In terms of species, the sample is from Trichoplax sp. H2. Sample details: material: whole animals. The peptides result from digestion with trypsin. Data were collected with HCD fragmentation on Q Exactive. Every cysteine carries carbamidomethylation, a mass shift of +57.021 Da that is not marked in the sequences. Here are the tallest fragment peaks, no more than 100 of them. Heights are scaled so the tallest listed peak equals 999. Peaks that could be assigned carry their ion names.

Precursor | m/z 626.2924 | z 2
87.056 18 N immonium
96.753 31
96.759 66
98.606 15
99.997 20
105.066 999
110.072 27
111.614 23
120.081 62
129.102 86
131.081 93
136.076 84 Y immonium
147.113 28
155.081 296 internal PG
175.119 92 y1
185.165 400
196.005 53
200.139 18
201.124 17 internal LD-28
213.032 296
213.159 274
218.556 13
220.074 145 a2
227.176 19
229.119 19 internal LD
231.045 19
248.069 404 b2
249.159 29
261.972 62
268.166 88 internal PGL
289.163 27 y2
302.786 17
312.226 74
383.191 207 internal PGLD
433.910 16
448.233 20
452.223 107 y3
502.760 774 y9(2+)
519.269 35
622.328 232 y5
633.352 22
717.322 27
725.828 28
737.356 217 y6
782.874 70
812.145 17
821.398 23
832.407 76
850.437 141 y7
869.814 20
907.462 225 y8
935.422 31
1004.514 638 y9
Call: SCPGLDGLYNR
Confidence: confident, 99%
Mods: only the fixed ones
Elemental formula: C52H82N16O18S
Calculated mass: 1250.5714 Da
Precursor mass error: -0.9 ppm
Bonds covered: 8 of 10
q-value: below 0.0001
Likely also present: VIVITGDNKDTAEAICR (3+, m/z 625.66): b2 213.159, b3 312.226, y3 448.233, y4 519.269, y8 935.422